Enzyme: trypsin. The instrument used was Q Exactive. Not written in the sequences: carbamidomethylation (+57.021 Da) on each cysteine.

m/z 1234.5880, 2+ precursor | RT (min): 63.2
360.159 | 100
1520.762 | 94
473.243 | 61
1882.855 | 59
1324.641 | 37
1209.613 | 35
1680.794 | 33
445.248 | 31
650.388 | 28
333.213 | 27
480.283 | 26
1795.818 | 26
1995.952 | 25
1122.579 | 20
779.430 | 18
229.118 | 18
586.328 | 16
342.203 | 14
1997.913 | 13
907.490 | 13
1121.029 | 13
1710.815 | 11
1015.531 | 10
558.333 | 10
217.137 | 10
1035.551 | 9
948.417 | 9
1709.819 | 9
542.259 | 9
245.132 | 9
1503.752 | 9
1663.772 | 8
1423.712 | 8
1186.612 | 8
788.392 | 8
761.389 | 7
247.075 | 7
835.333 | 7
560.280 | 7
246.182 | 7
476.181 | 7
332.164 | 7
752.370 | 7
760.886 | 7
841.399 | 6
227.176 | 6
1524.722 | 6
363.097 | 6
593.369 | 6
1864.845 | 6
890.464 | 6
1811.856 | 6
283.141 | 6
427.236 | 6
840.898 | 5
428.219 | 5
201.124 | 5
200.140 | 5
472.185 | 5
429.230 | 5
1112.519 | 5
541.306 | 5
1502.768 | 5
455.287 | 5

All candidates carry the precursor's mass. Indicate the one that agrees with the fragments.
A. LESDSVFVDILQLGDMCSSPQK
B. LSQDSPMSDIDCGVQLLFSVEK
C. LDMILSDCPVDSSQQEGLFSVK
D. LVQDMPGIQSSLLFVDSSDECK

Answer C: LDMILSDCPVDSSQQEGLFSVK. How many b and y ions match? 0 for A, 2 for B, 25 for C and 0 for D.

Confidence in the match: secure, 99%
What each peak is:
y2 246.182
y3 333.213
y4 480.283
y5 593.369
y6 650.388
y7 779.430
y8 907.490
y9 1035.551
y10 1122.579
y11 1209.613
y12 1324.641
y13 1423.712
y14 1520.762
y14(2+) 760.886
y15 1680.794
y15(2+) 840.898
y16 1795.818
y17 1882.855
y18 1995.952
b2 229.118
b3 360.159
b4 473.243
b5 586.328
b7 788.392
b8 948.417
y8-NH3 890.464
y14-NH3(2+) 752.370
y15-NH3 1663.772
y17-H2O 1864.845
a2 201.124
a3 332.164
a4 445.248
a5 558.333
MI-CO internal 217.137
IL internal 227.176
MI internal 245.132
DM internal 247.075
SDC internal 363.097
QEGL internal 428.219
ILSD internal 429.230
DCPV internal 472.185
LSDC internal 476.181
y14(2+) M+1 761.389
y15(2+) M+1 841.399